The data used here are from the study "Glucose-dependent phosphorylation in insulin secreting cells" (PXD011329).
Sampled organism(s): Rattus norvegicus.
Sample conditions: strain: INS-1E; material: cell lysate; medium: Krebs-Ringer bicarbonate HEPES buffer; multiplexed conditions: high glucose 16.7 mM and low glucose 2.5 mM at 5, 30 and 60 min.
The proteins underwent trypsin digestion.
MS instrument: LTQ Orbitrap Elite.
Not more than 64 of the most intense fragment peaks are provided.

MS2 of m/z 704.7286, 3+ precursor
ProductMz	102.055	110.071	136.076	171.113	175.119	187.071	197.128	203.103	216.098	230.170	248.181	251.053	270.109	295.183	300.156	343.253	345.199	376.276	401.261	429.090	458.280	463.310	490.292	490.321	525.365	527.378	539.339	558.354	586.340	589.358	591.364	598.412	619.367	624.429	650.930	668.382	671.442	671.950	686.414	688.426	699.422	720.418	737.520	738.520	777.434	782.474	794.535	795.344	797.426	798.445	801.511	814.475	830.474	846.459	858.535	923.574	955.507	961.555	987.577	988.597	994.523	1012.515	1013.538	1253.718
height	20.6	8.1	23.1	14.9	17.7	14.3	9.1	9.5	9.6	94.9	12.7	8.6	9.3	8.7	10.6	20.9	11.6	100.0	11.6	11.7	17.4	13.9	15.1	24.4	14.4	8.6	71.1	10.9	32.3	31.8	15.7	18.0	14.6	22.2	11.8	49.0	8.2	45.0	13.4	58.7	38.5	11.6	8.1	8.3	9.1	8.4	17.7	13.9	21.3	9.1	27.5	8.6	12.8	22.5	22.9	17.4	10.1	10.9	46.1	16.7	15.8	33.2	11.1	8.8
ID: (+229.16)-M(+15.99)IVVLGEIGGTEEYK(+229.16)
Assignment confidence: very high
Modifications: a TMT 6/10/11-plex tag on the N-terminus, oxidation on M1 and a TMT 6/10/11-plex tag on K15; Chemical formula: C89[13C]8H160N18[15N]2O29S; Theoretical neutral mass: 2111.1590 Da; Mass error: +2.4 ppm; Neutral mass: 2111.164 Da
Interpreted peaks: {"102.055": "immonium E", "136.076": "immonium Y", "216.098": "int(GGT)", "230.170": "intact tag", "300.156": "int(LGE)", "376.276": "y1", "490.292": "b2", "539.339": "y2", "589.358": "b3", "624.429": "b4-CH4SO", "668.382": "y3", "688.426": "b4", "794.535": "b6-CH4SO", "797.426": "y4", "801.511": "b5", "858.535": "b6", "923.574": "b7-CH4SO", "987.577": "b7", "1012.515": "y7"}